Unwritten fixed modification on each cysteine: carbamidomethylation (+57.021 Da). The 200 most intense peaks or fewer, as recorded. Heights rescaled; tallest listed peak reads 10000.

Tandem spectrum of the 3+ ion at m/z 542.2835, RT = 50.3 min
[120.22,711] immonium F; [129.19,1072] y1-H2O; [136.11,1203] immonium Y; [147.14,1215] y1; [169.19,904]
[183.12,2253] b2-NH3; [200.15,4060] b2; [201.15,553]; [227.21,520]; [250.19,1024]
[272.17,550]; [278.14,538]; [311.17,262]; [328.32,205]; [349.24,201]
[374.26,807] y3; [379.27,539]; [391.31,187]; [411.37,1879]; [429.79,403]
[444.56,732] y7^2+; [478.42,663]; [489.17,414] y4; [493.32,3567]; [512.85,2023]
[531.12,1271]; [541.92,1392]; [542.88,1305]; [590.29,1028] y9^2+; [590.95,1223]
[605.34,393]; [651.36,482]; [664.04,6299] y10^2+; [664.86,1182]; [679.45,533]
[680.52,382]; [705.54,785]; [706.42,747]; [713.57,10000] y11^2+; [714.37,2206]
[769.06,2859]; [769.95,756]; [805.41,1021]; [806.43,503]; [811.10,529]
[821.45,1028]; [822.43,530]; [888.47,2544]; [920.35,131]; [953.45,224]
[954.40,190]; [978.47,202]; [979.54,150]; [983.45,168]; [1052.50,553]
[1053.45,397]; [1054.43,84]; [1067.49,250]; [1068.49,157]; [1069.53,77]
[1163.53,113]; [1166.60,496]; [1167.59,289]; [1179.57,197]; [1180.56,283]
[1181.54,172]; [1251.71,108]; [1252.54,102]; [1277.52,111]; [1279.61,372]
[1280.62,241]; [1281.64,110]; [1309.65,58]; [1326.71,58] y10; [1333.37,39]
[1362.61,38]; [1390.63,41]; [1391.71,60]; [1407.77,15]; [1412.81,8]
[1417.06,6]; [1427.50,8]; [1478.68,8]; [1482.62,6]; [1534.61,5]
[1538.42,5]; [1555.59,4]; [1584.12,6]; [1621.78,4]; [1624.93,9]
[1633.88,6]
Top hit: AQVFYERELDNLK (99%)
Formula: C73H113N19O23
Calculated mass: 1623.8257 Da
Explained intensity: 42%
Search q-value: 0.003
Source protein: Family with sequence similarity 184, member A (Fam184a, E9PW83)
Protein positions: 258-270

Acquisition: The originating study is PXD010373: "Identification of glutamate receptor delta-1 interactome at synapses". Taxon: Mus musculus. Recorded for this sample: strain: Swiss; material: brain synaptic membrane fraction; time: postnatal day 15; extract: immunoprecipitation, on-bead tryptic digest. The proteins were cleaved with trypsin. Data were collected with HCD fragmentation on Orbitrap Fusion Lumos. Fragments were measured at unit resolution, so match them within 0.5 m/z.